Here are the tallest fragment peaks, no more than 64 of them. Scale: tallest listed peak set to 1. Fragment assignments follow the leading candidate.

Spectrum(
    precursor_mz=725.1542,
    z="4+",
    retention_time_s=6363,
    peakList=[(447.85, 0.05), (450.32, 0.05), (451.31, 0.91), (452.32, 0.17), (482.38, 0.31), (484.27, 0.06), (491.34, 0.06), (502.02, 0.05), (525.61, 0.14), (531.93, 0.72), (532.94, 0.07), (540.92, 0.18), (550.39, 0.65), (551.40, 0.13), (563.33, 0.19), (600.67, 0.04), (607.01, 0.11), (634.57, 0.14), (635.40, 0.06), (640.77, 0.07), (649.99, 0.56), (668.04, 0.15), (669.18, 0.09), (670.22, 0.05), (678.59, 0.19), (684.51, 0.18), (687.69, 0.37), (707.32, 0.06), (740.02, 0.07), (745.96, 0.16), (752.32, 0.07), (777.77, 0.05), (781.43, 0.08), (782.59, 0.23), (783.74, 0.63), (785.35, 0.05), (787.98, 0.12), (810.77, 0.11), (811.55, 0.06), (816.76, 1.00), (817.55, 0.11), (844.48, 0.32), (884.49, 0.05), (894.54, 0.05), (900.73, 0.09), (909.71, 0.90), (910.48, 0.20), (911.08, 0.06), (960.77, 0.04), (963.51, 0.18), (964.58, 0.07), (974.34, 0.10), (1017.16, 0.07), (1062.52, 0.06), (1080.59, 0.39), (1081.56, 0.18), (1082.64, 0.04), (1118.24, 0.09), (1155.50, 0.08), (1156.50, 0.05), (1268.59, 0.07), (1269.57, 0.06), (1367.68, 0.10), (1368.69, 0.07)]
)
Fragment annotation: y1 +K(+304.21) (451.31), y2 +V (550.39), y10(2+) (668.04), y14(2+) (909.71), b3 +(+304.21)-DDV (634.57), b4 +F (781.43), b5 +L (894.54), b7 +SV (1080.59), b7(2+) (540.92), b11(2+) (782.59), b12(2+) +G (810.77), b16(2+) (1017.16), b18(2+) +SD (1118.24), y14-H2O(2+) (900.73), b6-H2O (963.51), b7-H2O (1062.52), y1 isotope (452.32), y2 isotope (551.40), b3 isotope (635.40), b6-H2O isotope (964.58), b7 isotope (1081.56)
Assignment: (+304.21)-DDVFLSVPC(+57.02)ILGQNGISDLVK(+304.21)
Confidence in the match: 0.90
Monoisotopic mass: 2896.5865 Da
Precursor error: +0.4 ppm
Intensity explained: 41%
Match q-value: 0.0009
Source protein: L-lactate dehydrogenase A chain (LDHA, P00338)
Residues: 285-305

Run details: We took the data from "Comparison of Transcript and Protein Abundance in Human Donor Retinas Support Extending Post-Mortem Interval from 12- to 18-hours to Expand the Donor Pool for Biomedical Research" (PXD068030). Taxonomy: Homo sapiens. Proteins were cut into peptides with trypsin. Run on Orbitrap Eclipse, fragmented with CID. The fragment scans are low resolution (about ±0.5 m/z).